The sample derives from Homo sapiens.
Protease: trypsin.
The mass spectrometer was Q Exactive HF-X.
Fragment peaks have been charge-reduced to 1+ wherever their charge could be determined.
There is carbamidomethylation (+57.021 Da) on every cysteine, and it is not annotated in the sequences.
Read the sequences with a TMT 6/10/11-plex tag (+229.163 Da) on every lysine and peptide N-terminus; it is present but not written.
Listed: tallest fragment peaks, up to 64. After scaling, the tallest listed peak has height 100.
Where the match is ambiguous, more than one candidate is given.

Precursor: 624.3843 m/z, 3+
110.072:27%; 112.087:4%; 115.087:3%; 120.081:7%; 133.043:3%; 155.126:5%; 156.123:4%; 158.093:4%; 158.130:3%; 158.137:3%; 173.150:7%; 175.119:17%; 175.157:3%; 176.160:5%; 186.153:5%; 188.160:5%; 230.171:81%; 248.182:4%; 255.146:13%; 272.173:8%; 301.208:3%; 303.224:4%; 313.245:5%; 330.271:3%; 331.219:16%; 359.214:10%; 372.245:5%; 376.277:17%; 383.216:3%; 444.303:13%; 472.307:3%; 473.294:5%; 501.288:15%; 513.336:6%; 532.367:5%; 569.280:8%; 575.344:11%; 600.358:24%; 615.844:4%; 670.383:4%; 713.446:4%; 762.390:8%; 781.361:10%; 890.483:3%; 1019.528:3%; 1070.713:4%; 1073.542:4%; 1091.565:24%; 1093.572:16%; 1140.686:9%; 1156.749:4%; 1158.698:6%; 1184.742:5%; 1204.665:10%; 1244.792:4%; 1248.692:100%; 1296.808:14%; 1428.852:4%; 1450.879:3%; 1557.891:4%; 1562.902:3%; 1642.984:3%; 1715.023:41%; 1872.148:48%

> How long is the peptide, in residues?
Residues: 10.

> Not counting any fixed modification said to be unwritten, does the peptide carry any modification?
No, none to report.

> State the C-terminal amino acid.
Lysine (K)

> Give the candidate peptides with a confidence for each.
{"TLMPEKLSHK": "secure, 99%"}

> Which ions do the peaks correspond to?
110.072 -> immonium H; 230.171 -> intact tag; 303.224 -> a(1); 331.219 -> b(1); 376.277 -> y(1); 444.303 -> b(2); 513.336 -> y(2); 575.344 -> b(3); 713.446 -> y(4); 1070.713 -> y(5); 1140.686 -> b(6)-18; 1158.698 -> b(6); 1296.808 -> y(7)

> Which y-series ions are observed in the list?
y1, y2, y4, y5 and y7.